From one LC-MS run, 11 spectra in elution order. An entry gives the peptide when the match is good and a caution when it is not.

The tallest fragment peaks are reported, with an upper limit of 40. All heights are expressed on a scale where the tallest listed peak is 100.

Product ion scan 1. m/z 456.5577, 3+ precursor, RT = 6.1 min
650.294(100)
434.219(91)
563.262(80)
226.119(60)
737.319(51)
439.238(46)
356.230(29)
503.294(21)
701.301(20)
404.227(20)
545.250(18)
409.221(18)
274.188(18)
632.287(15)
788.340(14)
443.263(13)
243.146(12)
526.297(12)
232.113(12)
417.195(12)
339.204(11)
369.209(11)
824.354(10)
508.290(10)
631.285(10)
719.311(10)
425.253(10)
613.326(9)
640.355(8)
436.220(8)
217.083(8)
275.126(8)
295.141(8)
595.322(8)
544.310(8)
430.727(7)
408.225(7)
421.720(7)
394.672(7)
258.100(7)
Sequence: [Carbamidomethyl]-GKISTSSSEC[Carbamidomethyl]VR 0.60 or GK[Carbamidomethyl]ISTSSSEC[Carbamidomethyl]VR 0.15
Localization is not certain.
Ions assigned under the best match: {"217.083": "int SE", "226.119": "b_2-NH3", "243.146": "b_2", "274.188": "y_2", "339.204": "b_3-NH3", "356.230": "b_3", "417.195": "y_3-NH3", "425.253": "b_4-H2O", "434.219": "y_3", "443.263": "b_4", "526.297": "b_5-H2O", "544.310": "b_5", "545.250": "y_4-H2O", "563.262": "y_4", "613.326": "b_6-H2O", "632.287": "y_5-H2O", "650.294": "y_5", "719.311": "y_6-H2O", "737.319": "y_6", "824.354": "y_7"}

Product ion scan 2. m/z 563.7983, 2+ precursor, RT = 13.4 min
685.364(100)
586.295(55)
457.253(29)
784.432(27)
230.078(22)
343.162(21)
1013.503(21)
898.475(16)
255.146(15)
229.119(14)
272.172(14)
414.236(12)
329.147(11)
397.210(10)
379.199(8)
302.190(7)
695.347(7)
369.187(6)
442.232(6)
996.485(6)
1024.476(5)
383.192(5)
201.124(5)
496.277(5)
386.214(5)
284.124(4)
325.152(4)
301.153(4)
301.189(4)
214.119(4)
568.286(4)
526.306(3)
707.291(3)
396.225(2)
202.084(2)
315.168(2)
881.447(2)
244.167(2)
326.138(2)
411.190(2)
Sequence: LN[Deamidated]NVVEANPR 0.99
Ions assigned: {"201.124": "a_2", "202.084": "int N[Deamidated]N-CO", "214.119": "int NV", "229.119": "b_2", "230.078": "int N[Deamidated]N", "255.146": "y_2-NH3", "272.172": "y_2", "315.168": "a_3", "325.152": "b_3-H2O", "326.138": "b_3-NH3", "329.147": "int N[Deamidated]NV", "343.162": "b_3", "369.187": "y_3-NH3", "386.214": "y_3", "414.236": "a_4", "442.232": "b_4", "457.253": "y_4", "568.286": "y_5-H2O", "586.295": "y_5", "685.364": "y_6", "784.432": "y_7", "881.447": "y_8-NH3", "898.475": "y_8", "996.485": "y_9-NH3", "1013.503": "y_9"}

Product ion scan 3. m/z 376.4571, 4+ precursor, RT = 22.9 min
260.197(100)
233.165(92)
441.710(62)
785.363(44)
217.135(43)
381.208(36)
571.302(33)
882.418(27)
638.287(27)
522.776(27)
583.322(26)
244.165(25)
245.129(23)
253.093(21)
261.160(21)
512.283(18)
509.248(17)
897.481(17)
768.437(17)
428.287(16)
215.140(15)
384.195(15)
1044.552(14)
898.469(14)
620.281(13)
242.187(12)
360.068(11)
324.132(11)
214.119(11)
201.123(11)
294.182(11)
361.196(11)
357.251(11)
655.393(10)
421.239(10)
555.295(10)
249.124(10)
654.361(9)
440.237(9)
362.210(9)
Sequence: FITPFEK[Carbamidomethyl]AHDIK 0.75
Ions assigned: {"215.140": "int IT", "217.135": "int PF-CO", "233.165": "a_2", "242.187": "y_2-H2O", "245.129": "int PF", "253.093": "int HD", "260.197": "y_2", "261.160": "b_2", "324.132": "int AHD", "362.210": "b_3", "381.208": "y_9(3+)", "440.237": "y_7-H2O(2+)", "509.248": "int K[Carbamidomethyl]AHD", "512.283": "y_4", "522.776": "y_8(2+)", "571.302": "y_9(2+)", "583.322": "y_5", "768.437": "y_6", "897.481": "y_7", "1044.552": "y_8"}

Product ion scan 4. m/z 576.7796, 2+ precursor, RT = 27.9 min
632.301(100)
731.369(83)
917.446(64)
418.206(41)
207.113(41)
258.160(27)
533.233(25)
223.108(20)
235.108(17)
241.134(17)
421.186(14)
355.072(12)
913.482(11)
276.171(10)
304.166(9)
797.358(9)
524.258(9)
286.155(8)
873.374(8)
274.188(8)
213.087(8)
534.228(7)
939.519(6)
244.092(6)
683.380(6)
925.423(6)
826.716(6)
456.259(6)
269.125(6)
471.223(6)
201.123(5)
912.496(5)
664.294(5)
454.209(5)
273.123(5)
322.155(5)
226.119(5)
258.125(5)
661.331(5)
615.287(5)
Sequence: AYWVVDNER at M+1 0.99
Ions assigned: {"207.113": "a_2", "235.108": "b_2", "244.092": "int NE", "286.155": "y_2-H2O", "304.166": "y_2", "418.206": "y_3", "421.186": "b_3", "533.233": "y_4", "632.301": "y_5", "731.369": "y_6", "917.446": "y_7"}

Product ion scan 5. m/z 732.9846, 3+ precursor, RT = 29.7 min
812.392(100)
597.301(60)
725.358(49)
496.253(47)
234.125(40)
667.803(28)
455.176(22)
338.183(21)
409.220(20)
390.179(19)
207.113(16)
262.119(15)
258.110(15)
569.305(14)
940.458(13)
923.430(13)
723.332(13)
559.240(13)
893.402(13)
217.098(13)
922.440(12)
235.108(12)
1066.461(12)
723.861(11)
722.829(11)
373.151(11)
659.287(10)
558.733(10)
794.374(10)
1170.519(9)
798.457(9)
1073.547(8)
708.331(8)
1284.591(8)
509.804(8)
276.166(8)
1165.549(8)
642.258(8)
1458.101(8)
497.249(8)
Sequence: NFQESASFDDNQSQTSAYR at M+2 0.95
Ions assigned: {"207.113": "int SF-CO", "217.098": "int SF-H2O", "234.125": "a_2", "235.108": "int SF", "258.110": "int QE", "262.119": "b_2", "338.183": "y_2", "373.151": "b_3-NH3", "390.179": "b_3", "409.220": "y_3", "496.253": "y_4", "597.301": "y_5", "708.331": "y_6-NH3", "725.358": "y_6", "794.374": "y_7-H2O", "812.392": "y_7", "922.440": "y_8-H2O", "923.430": "y_8-NH3", "940.458": "y_8"}

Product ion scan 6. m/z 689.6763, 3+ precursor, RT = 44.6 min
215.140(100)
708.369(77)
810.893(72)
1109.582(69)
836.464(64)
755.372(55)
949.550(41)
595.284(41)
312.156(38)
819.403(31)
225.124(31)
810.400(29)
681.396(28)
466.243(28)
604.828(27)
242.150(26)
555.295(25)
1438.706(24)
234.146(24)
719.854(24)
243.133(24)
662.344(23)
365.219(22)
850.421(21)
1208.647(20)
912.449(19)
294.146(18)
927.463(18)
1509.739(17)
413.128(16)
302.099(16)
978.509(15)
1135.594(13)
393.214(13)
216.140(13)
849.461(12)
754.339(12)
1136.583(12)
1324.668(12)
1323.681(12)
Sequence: ELSVQADDVC[Carbamidomethyl]LKLEQYR at M+1 0.85
Ions assigned: {"215.140": "a_2", "225.124": "b_2-H2O", "243.133": "b_2", "302.099": "int ADD", "312.156": "b_3-H2O", "466.243": "y_3", "555.295": "y_8(2+)", "595.284": "y_4", "604.828": "y_9(2+)", "662.344": "y_10(2+)", "708.369": "y_5", "719.854": "y_11(2+)", "755.372": "y_12(2+)", "810.400": "y_13-H2O(2+)", "810.893": "y_13-NH3(2+)", "819.403": "y_13(2+)", "836.464": "y_6", "912.449": "y_15(2+)", "949.550": "y_7", "1109.582": "y_8", "1208.647": "y_9", "1323.681": "y_10", "1438.706": "y_11", "1509.739": "y_12"}

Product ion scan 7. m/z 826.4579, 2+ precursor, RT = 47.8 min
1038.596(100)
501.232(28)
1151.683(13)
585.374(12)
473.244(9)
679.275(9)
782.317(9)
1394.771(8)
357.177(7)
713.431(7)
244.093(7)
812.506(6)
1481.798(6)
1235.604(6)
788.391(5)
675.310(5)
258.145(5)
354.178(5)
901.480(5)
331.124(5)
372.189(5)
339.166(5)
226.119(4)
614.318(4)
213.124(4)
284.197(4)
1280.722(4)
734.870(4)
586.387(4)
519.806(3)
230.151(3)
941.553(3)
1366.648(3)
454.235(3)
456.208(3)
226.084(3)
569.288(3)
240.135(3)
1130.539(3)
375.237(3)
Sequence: [Carbamidomethyl]-LSNELPEVQPLSLR 0.85
Ions assigned: {"226.084": "int NE-H2O", "226.119": "int QP", "230.151": "a_2", "240.135": "b_2-H2O", "244.093": "int NE", "258.145": "b_2", "331.124": "int SNE", "339.166": "int NEL-H2O", "354.178": "b_3-H2O", "357.177": "int NEL", "372.189": "b_3", "375.237": "y_3", "454.235": "int NELP", "501.232": "b_4", "519.806": "y_9(2+)", "585.374": "y_5", "614.318": "b_5", "713.431": "y_6", "812.506": "y_7", "941.553": "y_8", "1038.596": "y_9", "1151.683": "y_10", "1280.722": "y_11", "1394.771": "y_12", "1481.798": "y_13"}

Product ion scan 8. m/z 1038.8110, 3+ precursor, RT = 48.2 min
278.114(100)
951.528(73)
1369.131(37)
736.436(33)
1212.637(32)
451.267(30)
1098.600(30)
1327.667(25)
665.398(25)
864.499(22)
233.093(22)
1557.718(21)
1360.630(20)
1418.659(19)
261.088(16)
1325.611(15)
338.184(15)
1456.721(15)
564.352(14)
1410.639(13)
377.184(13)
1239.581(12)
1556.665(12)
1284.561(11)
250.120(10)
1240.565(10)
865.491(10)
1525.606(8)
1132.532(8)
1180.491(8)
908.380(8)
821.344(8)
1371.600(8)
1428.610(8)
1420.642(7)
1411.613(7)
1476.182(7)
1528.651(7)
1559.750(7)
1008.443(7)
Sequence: YNVSGDVDRYDSGQTEDNFSQATILYR at M+1 0.99
Ions assigned: {"250.120": "a_2", "261.088": "b_2-NH3", "278.114": "b_2", "338.184": "y_2", "377.184": "b_3", "451.267": "y_3", "564.352": "y_4", "665.398": "y_5", "736.436": "y_6", "864.499": "y_7", "951.528": "y_8", "1098.600": "y_9", "1132.532": "y_19(2+)", "1180.491": "b_21-H2O(2+)", "1212.637": "y_10", "1239.581": "y_21(2+)", "1284.561": "b_11", "1325.611": "y_23(2+)", "1327.667": "y_11", "1360.630": "y_24-NH3(2+)", "1369.131": "y_24(2+)", "1371.600": "b_12", "1418.659": "y_25(2+)", "1428.610": "b_13", "1456.721": "y_12", "1556.665": "b_14"}

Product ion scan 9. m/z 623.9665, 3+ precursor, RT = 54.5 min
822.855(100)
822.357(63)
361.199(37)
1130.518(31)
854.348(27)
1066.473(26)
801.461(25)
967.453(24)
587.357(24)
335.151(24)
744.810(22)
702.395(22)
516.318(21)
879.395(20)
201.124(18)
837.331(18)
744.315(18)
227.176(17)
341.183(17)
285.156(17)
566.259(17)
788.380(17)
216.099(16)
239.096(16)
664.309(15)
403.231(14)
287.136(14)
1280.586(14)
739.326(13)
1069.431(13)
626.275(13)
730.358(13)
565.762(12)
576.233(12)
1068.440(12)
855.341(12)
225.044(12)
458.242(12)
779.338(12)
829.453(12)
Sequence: LLGVASWVENDSIEC[Carbamidomethyl]R plus a sodium ion in place of a proton (+21.982 Da), site not determined 0.40
Ions assigned: {"227.176": "b_2", "335.151": "y_2", "664.309": "y_5", "744.315": "y_12(2+)", "744.810": "y_12(2+)+i", "779.338": "y_6", "822.357": "y_14(2+)", "822.855": "y_14(2+)+i"}

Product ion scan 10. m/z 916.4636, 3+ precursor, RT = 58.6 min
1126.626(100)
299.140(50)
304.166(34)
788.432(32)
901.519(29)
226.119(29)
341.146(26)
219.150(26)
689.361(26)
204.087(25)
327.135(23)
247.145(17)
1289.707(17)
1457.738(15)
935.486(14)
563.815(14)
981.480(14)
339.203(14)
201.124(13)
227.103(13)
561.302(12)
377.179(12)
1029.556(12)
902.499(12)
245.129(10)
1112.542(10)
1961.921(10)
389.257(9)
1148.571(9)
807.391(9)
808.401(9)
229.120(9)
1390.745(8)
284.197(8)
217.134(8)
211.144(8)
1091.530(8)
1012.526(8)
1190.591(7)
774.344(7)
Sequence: YYFDGKPINQETYPQLVQALSDR at M+2 0.95
Ions assigned: {"201.124": "int LS", "211.144": "int PI", "226.119": "int PQ", "299.140": "a_2", "327.135": "b_2", "339.203": "int PQL", "377.179": "y_3", "561.302": "y_5", "563.815": "y_10(2+)", "689.361": "y_6", "774.344": "b_6", "788.432": "y_7", "901.519": "y_8", "1029.556": "y_9", "1126.626": "y_10", "1289.707": "y_11", "1390.745": "y_12"}

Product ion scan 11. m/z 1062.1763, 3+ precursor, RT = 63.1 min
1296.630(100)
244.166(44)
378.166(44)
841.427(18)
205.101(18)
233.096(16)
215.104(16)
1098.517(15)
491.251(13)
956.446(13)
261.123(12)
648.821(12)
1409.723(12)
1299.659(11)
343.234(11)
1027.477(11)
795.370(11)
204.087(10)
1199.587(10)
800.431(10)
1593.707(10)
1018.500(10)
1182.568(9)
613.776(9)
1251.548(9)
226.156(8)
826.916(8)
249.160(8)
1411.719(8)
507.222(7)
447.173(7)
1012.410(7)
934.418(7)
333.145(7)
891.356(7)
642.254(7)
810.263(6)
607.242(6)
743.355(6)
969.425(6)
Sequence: TMLSYGTYNMGKYTYIPTAADMYSTALR at M+1 0.90
Ions assigned: {"205.101": "a_2", "233.096": "b_2", "648.821": "y_12(2+)", "841.427": "y_7", "956.446": "y_8", "1027.477": "y_9", "1098.517": "y_10", "1182.568": "y_11-NH3", "1199.587": "y_11", "1296.630": "y_12", "1409.723": "y_13", "1593.707": "b_14-H2O"}

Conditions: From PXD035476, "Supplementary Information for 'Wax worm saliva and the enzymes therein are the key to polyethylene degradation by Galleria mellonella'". Species: Galleria mellonella. Experimental condition: material: saliva; time: larva; medium: beeswax. Protein digestion was performed with trypsin. The measurements were made on Q Exactive HF.